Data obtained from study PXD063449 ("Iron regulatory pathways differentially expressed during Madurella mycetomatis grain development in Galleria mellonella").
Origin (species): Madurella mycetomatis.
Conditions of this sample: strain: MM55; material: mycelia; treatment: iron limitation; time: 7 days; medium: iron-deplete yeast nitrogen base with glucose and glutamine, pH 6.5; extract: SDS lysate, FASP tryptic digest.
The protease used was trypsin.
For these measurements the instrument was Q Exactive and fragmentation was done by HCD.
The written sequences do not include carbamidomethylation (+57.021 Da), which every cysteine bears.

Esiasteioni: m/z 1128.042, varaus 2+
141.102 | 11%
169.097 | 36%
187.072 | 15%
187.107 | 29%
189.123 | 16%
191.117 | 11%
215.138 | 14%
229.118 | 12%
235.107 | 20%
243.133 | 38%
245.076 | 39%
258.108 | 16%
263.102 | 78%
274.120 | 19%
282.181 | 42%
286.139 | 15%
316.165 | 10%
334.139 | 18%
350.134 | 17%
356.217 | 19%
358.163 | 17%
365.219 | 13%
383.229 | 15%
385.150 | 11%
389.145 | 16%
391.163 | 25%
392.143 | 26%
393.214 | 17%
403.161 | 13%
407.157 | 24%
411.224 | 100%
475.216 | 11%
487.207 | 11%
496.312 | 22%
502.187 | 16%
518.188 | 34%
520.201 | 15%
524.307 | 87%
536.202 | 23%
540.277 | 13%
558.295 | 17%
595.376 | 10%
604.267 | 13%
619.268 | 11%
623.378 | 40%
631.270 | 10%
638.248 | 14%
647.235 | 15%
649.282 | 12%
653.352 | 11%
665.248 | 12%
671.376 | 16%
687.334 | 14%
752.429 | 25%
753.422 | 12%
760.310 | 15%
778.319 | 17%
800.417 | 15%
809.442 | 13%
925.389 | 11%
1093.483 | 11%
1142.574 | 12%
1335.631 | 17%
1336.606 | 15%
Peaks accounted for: 189.12 [y2] | 407.16 [b4] | 536.20 [b5] | 649.28 [b6] | 778.32 [b7] | 925.39 [b8] | 1093.48 [b10] | 1335.63 [b12] | 286.14 [y3-H2O] | 274.12 [b3-H2O] | 389.15 [b4-H2O] | 518.19 [b5-H2O] | 631.27 [b6-H2O] | 760.31 [b7-H2O]
Best candidate: GSFDEIEFPALELVEGAFDVA
Estimated probability: 90%
Bond coverage: 8 of 20 | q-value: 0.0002 | Protein match: Protein ecm33 (MMYC01_201119, A0A175WE26) | Taxon: Madurella mycetomatis | Neutral mass: 2254.069 Da | Cleavage: one end was not made by the enzyme